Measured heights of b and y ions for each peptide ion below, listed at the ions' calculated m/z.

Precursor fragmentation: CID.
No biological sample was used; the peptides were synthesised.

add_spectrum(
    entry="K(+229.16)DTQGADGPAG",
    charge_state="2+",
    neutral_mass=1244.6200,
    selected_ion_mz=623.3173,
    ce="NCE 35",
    peak_mz=[244.1292,301.1506,416.1776,473.2921,487.2147,501.7563,544.2361,550.2827,574.3398,585.8013,672.2947,702.3984,759.4199,773.3424,830.4570,945.4839,1002.5054],
    rel_int=[120,120,100,80,30,50,110,110,70,999,20,120,40,30,210,250,230],
    label=["y3+","y4+","y5+","b2+","y6+","b8++","y7+","b9++","b3+","b10++","y8+","b4+","b5+","y9+","b6+","b7+","b8+"]
)

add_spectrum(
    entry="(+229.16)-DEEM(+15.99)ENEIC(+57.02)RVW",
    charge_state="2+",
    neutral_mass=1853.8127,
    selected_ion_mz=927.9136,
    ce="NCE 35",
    peak_mz=[304.1656,345.1971,460.2667,474.2397,603.2823,620.2973,733.3814,750.3177,755.8187,776.3345,825.8687,862.4240,879.3604,976.4669,993.4033,1105.5095,1122.4458,1235.5299,1252.5449,1381.5875,1395.5605,1510.6301],
    rel_int=[25,412,87,312,549,225,487,75,12,999,624,125,287,612,87,162,350,262,200,137,62,200],
    label=["y2+","b1+","y3+","b2+","b3+","y4+","y5+","b4+","y11++","b10++","b11++","y6+","b5+","y7+","b6+","y8+","b7+","b8+","y9+","y10+","b9+","y11+"]
)

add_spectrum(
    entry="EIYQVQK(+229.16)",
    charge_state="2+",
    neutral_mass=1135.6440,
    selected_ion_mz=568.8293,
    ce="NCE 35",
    peak_mz=[243.1339,366.2343,376.2757,406.1973,447.7660,504.3343,534.2559,603.4027,633.3243,731.4613,761.3828,894.5247],
    rel_int=[40,90,609,50,529,999,160,340,390,90,130,40],
    label=["b2+","y4++","y1+","b3+","y5++","y2+","b4+","y3+","b5+","y4+","b6+","y5+"]
)

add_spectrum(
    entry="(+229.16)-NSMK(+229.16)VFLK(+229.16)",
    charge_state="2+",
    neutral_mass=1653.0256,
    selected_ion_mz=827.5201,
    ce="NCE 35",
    peak_mz=[344.2131,376.2757,431.2452,460.2754,489.3598,509.8096,546.8809,562.2856,583.3438,612.4011,636.4282,639.8859,655.9172,735.4966,919.5435,1018.6119,1092.7545,1165.6804,1223.7950,1278.7644,1310.8270],
    rel_int=[77,999,92,46,415,92,31,77,369,108,400,169,246,292,369,307,138,277,77,277,108],
    label=["b1+","y1+","b2+","b4++","y2+","b5++","y5++","b3+","b6++","y6++","y3+","b7++","y7++","y4+","b4+","b5+","y5+","b6+","y6+","b7+","y7+"]
)

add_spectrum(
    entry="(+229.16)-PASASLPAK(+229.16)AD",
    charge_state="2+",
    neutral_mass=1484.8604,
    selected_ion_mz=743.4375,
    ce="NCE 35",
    peak_mz=[398.2601,422.2605,485.2921,501.2951,544.8111,556.3292,562.3398,580.3297,633.3769,641.4002,643.3613,676.9188,730.4297,756.4453,843.5137,853.4981,924.5352,930.5458,1001.5829,1088.6149,1159.6520],
    rel_int=[90,10,140,30,20,180,70,40,60,719,310,999,500,230,100,20,50,160,90,90,30],
    label=["b2+","y6++","b3+","y8++","y9++","b4+","y3+","y10++","y4+","b9++","b5+","b10++","y5+","b6+","y6+","b7+","b8+","y7+","y8+","y9+","y10+"]
)

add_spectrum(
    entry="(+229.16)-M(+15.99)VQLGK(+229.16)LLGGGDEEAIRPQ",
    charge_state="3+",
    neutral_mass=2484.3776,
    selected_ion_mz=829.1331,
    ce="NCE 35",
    peak_mz=[584.3515,679.4357,764.9679,842.4366,1055.0969,1128.5280],
    rel_int=[333,666,333,666,333,999],
    label=["y5+","b8++","b11++","y7+","y18++","y11+"]
)

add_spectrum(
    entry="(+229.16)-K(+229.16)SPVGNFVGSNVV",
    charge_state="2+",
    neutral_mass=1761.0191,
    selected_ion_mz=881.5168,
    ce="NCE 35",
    peak_mz=[521.3265,574.3195,587.4281,594.8607,644.3949,672.9056,674.4601,716.4216,773.4431,822.9773,870.5813,927.6028,1041.6458,1088.5735,1175.6055,1188.7141,1287.7825,1344.8040,1431.8361],
    rel_int=[120,10,120,370,340,150,90,180,999,729,90,30,90,40,30,90,110,20,20],
    label=["b6++","y6+","b1+","b7++","b8++","b9++","b2+","b10++","b11++","b12++","b4+","b5+","b6+","y11+","y12+","b7+","b8+","b9+","b10+"]
)

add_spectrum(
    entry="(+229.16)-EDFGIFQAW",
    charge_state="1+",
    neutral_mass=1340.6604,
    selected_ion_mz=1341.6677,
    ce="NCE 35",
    peak_mz=[474.2397,621.3082,678.3297,791.4137,868.4352,938.4821,1066.5406,1137.5778],
    rel_int=[210,110,280,460,20,430,959,999],
    label=["b2+","b3+","b4+","b5+","y7+","b6+","b7+","b8+"]
)

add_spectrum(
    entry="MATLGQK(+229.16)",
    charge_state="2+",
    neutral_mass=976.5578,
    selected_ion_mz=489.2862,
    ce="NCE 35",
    peak_mz=[203.0849,304.1326,337.7236,376.2757,388.2474,417.2166,423.7660,474.2381,504.3343,561.3558,602.2966,674.4398,775.4875,846.5247],
    rel_int=[38,139,51,493,430,152,101,253,303,999,152,190,63,13],
    label=["b2+","b3+","y4++","y1+","y5++","b4+","y6++","b5+","y2+","y3+","b6+","y4+","y5+","y6+"]
)

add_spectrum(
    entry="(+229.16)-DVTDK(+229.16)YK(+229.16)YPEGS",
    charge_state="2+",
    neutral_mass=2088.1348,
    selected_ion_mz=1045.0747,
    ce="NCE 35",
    peak_mz=[345.1971,389.1667,444.2656,545.3132,552.2300,660.3402,715.4082,769.4633,772.9217,823.4455,850.9949,872.9797,899.5214,909.4879,964.0427,992.5533,1017.5981,1072.5513,1180.6614,1429.8091,1537.9193,1544.8361,1645.8838,1700.9827,1744.9521],
    rel_int=[80,10,60,40,40,390,679,599,70,40,999,709,50,110,529,400,120,80,90,340,80,60,50,40,50],
    label=["b1+","y4+","b2+","b3+","y5+","b4+","y8++","b7++","y9++","y10++","b8++","y11++","b9++","y6+","b10++","b11++","b5+","y7+","b6+","y8+","b7+","y9+","y10+","b8+","y11+"]
)

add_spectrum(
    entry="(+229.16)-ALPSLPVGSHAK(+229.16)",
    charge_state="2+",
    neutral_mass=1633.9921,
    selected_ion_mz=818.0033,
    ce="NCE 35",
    peak_mz=[301.2073,376.2757,414.2914,447.3128,462.7769,584.3718,598.3762,611.3613,630.3691,667.9033,671.4038,711.4603,728.4252,808.5130,907.5814,924.5464,1037.6305,1124.6625,1188.6938,1221.7153,1259.7310,1334.7993],
    rel_int=[222,444,555,111,111,111,166,222,111,166,166,389,389,999,166,943,111,55,55,888,166,111],
    label=["b1+","y1+","b2+","y2+","y7++","y3+","b4+","y10++","b11++","y11++","y4+","b5+","y5+","b6+","b7+","y7+","y8+","y9+","b10+","y10+","b11+","y11+"]
)